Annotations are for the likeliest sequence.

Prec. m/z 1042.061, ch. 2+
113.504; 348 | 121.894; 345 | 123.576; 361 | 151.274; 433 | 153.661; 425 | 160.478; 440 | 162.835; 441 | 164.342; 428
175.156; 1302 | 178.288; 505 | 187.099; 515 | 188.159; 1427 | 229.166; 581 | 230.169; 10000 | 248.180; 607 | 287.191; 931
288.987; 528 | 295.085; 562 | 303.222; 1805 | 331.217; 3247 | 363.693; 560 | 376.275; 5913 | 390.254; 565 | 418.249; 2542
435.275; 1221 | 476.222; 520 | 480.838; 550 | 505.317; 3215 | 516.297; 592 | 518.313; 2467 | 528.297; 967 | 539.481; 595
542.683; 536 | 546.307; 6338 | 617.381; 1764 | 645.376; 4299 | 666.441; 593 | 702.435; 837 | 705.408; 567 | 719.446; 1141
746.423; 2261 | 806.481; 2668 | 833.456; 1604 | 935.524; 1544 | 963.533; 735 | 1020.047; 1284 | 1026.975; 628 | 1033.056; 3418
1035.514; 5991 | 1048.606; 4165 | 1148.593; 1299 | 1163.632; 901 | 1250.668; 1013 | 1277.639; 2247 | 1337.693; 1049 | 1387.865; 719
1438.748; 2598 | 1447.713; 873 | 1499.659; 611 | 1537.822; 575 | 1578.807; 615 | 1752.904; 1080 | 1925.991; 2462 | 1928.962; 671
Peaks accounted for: 230.17 = whole tag; 546.31 = b(3); 1035.51 = b(8); 376.28 = y(1); 645.38 = b(4); 1048.61 = y(7); 1033.06 = precursor-H2O++; 331.22 = b(1); 505.32 = y(2); 806.48 = y(5); 1438.75 = y(11); 418.25 = b(2); 518.31 = a(3); 746.42 = b(5); 1277.64 = b(10); 303.22 = a(1); 617.38 = a(4); 833.46 = b(6); 935.52 = y(6); 1148.59 = b(9); 719.45 = y(4); 1752.90 = y(14); 1337.69 = y(10); 1250.67 = y(9); 528.30 = b(3)-H2O; 1163.63 = y(8); 1447.71 = b(12)-H2O; 1578.81 = b(13); 516.30 = y(7)-NH3++; 1537.82 = y(12); 390.25 = a(2)
Best candidate: [+229.1629]-TSQVTSSDLESTLEK[+229.1629]
Confidence: very strong
Mods: a TMT 6/10/11-plex tag on the N-terminus and a TMT 6/10/11-plex tag on K15
Formula: C82[13C]8H153N19[15N]2O34
Calculated mass: 2082.1098 Da
Share of listed intensity explained: 77%
Protein match: Leucine-rich PPR motif-containing protein, mitochondrial (Lrpprc, Q6PB66)
Residues: 655-669
Protein's organism: Mus musculus
Measured neutral mass: 2082.107 Da
Residues the ladder does not order: T12-L13

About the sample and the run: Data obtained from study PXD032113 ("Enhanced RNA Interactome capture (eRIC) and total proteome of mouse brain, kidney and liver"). Source organism: Mus musculus. Recorded for this sample: strain: C57BL/6J; genotype: wild type. Digestion was done with trypsin. Acquisition instrument: Orbitrap Fusion Lumos.